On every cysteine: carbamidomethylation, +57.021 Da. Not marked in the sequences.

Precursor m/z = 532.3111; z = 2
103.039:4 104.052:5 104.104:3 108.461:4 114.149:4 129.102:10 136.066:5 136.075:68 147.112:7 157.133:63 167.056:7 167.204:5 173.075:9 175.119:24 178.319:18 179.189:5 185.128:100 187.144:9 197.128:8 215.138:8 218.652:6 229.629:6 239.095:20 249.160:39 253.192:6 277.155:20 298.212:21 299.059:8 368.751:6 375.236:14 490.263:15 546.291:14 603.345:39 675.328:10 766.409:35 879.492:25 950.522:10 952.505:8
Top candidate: LALYIDTVR
Posterior probability: 0.99
Mods: none
Theoretical neutral mass: 1062.6073 Da
Error: +0.3 ppm
Cleavages seen: 7 of 8
Neutral mass: 1062.608 Da
Peak annotations: b2 = 185.128 | imm. Y = 136.075 | a2 = 157.133 | y5 = 603.345 | LY-CO internal = 249.160 | y6 = 766.409 | y7 = 879.492 | y1 = 175.119 | b3 = 298.212 | LY internal = 277.155 | y4 = 490.263 | y3 = 375.236 | y8 = 950.522

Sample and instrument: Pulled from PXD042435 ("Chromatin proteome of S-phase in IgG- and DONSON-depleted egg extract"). The sample material stems from Xenopus laevis. Recorded for this sample: material: egg extract replicating chromatin; fraction: band 08. Digest: trypsin. Acquisition was done on Orbitrap Fusion Lumos.